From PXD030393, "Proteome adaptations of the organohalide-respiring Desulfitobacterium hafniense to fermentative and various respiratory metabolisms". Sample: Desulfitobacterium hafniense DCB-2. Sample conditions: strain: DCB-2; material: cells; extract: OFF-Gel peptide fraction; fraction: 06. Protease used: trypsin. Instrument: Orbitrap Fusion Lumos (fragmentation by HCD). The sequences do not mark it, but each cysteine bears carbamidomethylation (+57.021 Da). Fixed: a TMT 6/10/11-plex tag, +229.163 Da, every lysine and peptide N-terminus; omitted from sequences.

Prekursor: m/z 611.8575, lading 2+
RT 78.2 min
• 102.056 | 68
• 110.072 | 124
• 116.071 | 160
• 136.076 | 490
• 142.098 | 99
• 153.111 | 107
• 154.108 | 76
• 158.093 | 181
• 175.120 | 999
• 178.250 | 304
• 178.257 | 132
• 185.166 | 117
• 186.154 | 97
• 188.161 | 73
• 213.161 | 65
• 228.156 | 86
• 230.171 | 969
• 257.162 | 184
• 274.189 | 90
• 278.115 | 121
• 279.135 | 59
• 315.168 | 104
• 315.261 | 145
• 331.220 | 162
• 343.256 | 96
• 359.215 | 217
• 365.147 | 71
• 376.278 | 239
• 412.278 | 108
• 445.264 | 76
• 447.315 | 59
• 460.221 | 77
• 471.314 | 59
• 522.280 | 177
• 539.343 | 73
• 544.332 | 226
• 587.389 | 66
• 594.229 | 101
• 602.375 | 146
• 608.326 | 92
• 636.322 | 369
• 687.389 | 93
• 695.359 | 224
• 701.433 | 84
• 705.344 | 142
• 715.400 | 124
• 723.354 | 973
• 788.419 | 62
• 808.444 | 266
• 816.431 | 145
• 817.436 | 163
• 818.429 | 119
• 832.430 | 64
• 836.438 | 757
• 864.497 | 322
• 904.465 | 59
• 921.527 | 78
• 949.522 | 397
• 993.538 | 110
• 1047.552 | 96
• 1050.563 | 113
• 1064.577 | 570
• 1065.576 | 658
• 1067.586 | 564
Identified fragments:
immonium E	102.056
immonium Y	136.076
y1-NH3	158.093
y1	175.120
internal LV-CO	185.166
internal LV	213.161
cleaved tag	230.171
y2-NH3	257.162
y2	274.189
internal YN	278.115
internal NSL	315.168
a1	331.220
b1	359.215
internal YNS	365.147
b2	522.280
y5	587.389
a3	608.326
b3	636.322
a4	695.359
y6	701.433
b4-H2O	705.344
b4	723.354
a5	808.444
b5-H2O	818.429
b5	836.438
y7	864.497
a6	921.527
b6	949.522
Best match: EYNSLLVR, 0.99
Mods: only the fixed ones
Precursor error: +6.9 ppm
Cleavages seen: 7 of 7
From protein: Sigma54 specific transcriptional regulator, Fis family (Dhaf_4608, B8FXK8)
Protein positions: 64-71
Order not fixed by the main ion series: none